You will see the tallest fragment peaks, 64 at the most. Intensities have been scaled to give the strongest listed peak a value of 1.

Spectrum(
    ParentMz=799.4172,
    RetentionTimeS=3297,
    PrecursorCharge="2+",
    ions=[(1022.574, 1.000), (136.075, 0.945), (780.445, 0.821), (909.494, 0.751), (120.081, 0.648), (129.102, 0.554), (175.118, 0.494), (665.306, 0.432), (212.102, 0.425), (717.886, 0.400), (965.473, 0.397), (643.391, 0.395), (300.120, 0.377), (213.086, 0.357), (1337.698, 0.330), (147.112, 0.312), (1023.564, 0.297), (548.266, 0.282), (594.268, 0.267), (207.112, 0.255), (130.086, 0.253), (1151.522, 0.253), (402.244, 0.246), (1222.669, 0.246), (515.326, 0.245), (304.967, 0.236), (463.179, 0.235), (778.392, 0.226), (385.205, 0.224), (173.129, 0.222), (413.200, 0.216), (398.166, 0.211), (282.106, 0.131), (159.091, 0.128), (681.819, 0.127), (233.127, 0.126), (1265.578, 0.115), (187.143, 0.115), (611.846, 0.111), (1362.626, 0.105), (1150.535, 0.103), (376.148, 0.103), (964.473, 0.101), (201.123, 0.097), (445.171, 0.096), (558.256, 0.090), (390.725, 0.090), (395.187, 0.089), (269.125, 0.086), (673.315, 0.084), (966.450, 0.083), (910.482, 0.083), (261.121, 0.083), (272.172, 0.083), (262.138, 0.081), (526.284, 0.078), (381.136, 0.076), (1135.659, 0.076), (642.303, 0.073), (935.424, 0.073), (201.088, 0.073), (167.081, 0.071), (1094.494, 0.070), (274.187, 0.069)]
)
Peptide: YPDSILEHQIQVR [0.99]
Mods: none | Elemental formula: C71H112N20O22 | Mass error: -3.9 ppm | Intensity explained: 54% | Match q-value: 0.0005 | Protein: DNA replication licensing factor MCM4 (Mcm4, P49717) | Protein positions: 248-260 | Species: Mus musculus | Order not fixed by the main ion series: none
Peak identities:
ion	m/z
y8	1022.57
immonium Y	136.08
y6	780.45
y7	909.49
y1	175.12
y12++	717.89
y5	643.39
int(PDS)	300.12
int(PD)	213.09
y11	1337.70
y3	402.24
y10	1222.67
y4	515.33
b4	463.18
int(SI-CO)	173.13
int(PDSI)	413.20
int(PDS-H2O)	282.11
a2	233.13
y10++	611.85
b3	376.15
int(SI)	201.12
b4-H2O	445.17
b5-H2O	558.26
y6++	390.73
b2	261.12
int(PDSIL)	526.28
y9	1135.66
y2	274.19

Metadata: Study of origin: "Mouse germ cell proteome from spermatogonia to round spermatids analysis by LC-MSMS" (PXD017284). Material from Mus musculus was analysed. Sample conditions: material: male germ cells; fraction: fraction 2. Digestion was done with trypsin. Which instrument and fragmentation? Q Exactive HF and HCD.